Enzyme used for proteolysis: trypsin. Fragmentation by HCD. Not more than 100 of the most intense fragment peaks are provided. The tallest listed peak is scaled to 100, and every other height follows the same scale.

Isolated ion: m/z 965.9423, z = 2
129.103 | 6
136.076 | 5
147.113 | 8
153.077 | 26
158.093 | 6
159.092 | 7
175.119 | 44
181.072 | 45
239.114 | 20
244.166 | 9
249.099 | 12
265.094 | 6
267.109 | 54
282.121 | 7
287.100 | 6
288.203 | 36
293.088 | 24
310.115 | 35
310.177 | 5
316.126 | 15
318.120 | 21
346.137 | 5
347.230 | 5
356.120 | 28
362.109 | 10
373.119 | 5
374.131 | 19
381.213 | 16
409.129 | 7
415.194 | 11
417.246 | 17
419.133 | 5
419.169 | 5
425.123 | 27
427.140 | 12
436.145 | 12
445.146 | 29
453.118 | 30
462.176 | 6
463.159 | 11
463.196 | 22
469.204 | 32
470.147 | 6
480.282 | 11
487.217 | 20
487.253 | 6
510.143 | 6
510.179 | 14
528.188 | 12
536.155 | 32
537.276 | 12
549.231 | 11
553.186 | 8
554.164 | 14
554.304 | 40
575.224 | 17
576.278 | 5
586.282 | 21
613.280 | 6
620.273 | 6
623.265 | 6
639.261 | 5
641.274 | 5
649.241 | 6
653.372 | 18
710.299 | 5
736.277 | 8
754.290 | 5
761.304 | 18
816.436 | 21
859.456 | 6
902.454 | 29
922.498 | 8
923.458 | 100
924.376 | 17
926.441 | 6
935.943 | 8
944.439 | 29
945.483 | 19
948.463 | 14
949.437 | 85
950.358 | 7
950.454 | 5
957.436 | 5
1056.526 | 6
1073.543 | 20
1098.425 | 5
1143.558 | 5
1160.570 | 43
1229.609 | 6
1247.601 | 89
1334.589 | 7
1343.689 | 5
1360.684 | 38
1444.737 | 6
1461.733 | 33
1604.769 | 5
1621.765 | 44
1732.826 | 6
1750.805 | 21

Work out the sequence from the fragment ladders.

Charge 2+ and m/z 965.9423 put the neutral mass of the precursor at 1929.870 Da.

y series, reading in from the C-terminus, initial value water plus a proton (19.018):
y1 175.119: +156.101 = R
y2 288.203: +113.084 = L/I
y3 417.246: +129.043 = E
y4 554.304: +137.058 = H
y5 653.372: +99.068 = V
y6 816.436: +163.064 = Y
y7 945.483: +129.047 = E
y8 1073.543: +128.060 = Q
y9 1160.570: +87.027 = S
y10 1247.601: +87.031 = S
y11 1360.684: +113.083 = L/I
y12 1461.733: +101.049 = T
y13 1621.765: +160.032 = C(+57.02)
y14 1750.805: +129.040 = E
Step from the last y ion to MH+: 180.07 = H with the terminal +43.01

The b-ion series, read from the N-terminus, with a start of 1.007 (one proton):
b1 181.072: +180.065 = H with the terminal +43.01
b2 310.115: +129.043 = E
b3 470.147: +160.032 = C(+57.02)

Match = [+43.0058]-HEC[+57.0215]TLSSQEYVHELR, mass (calc.) = 1929.864 Da. The steps do not tell L from I, so the letters chosen there are not shown by the ladders.

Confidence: 99%
Explained peaks:
- y10, 1247.601
- b1, 181.072
- y1, 175.119
- y13, 1621.765
- y9, 1160.570
- y4, 554.304
- y11, 1360.684
- y2, 288.203
- b2, 310.115
- y12, 1461.733
- a1, 153.077
- y6, 816.436
- y14, 1750.805
- y8, 1073.543
- y7, 945.483
- y5, 653.372
- y3, 417.246
- y8^2+, 537.276
- b4-H2O, 553.186
- a2, 282.121
- y1-NH3, 158.093
- b3, 470.147
- b9-NH3, 1098.425
- Y immonium, 136.076